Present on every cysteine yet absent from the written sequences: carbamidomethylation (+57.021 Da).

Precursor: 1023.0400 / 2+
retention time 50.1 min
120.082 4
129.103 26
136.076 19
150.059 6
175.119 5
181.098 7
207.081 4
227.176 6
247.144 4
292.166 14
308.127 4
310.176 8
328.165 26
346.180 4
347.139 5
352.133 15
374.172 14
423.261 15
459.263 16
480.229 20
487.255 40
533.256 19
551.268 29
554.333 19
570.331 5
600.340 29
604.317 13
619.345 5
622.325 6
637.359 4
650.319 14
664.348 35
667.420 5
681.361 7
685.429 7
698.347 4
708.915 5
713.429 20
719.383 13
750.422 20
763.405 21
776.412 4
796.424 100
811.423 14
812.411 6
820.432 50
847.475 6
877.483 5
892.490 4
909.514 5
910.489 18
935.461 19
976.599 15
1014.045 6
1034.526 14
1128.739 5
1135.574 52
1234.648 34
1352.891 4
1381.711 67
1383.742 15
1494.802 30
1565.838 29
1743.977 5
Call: MGYKAIFVTVDTPYLGNR
Chance of being right: 90%
Elemental formula: C94H145N23O26S; Cleavages seen: 14 of 17; Protein: 2-Hydroxyacid oxidase 1 (HAO1, Q9UJM8); Protein positions: 150-167; Measured neutral mass: 2044.065 Da; Residues the ladder does not order: M1-Y3, G16-N17
Peaks accounted for: 175.119: y1 | 346.180: y3 | 459.263: y4 | 622.325: y5 | 719.383: y6 | 820.432: y7 | 935.461: y8 | 1034.526: y9 | 1135.574: y10 | 1234.648: y11 | 1381.711: y12 | 1494.802: y13 | 1565.838: y14 | 847.475: y15++ | 352.133: b3 | 480.229: b4 | 551.268: b5 | 664.348: b6 | 811.423: b7 | 910.489: b8 | 533.256: b5-H2O | 892.490: b8-H2O | 604.317: b11-H2O++ | 247.144: FV internal | 292.166: YK internal | 120.082: F immonium | 136.076: Y immonium

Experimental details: Species: Homo sapiens. enzyme=trypsin. Peptides were fragmented with HCD.